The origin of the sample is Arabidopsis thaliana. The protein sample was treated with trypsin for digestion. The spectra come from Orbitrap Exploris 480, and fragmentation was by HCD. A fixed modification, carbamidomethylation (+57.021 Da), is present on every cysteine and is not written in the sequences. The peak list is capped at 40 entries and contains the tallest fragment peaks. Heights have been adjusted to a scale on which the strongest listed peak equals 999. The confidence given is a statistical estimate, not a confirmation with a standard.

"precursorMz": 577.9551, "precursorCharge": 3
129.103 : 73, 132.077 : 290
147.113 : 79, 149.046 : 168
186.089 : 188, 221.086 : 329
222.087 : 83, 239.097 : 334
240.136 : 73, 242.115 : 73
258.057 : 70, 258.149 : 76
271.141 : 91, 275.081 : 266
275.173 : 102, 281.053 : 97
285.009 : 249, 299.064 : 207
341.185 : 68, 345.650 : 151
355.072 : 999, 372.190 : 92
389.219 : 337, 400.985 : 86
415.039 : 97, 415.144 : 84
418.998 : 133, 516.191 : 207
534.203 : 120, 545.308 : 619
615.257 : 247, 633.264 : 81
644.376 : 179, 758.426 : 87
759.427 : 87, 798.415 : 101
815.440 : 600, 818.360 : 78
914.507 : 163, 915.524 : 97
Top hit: NCSATVGQVGNVGVNQK
Chance of being right: 99%
Modifications: only the fixed ones
Formula: C69H118N24O26S
Calculated monoisotopic mass: 1730.8370 Da
Mass error: +3.7 ppm
Matched intensity: 52%
Cleavages seen: 11 of 16
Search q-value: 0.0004
Measured neutral mass: 1730.843 Da
Order not fixed by the main ion series: N1-C2, S3-T5, G7-Q8, G13-V14
Ion assignments: 129.103 (y1-18) | 147.113 (y1) | 186.089 (GQ internal) | 258.057 (b2-17) | 258.149 (y2-17) | 271.141 (VGN internal) | 275.081 (b2) | 275.173 (y2) | 372.190 (y3-17) | 389.219 (y3) | 415.144 (b4-18) | 516.191 (b5-18) | 534.203 (b5) | 545.308 (y5) | 615.257 (b6-18) | 633.264 (b6) | 644.376 (y6) | 758.426 (y7) | 798.415 (y8-17) | 815.440 (y8) | 818.360 (b8) | 914.507 (y9)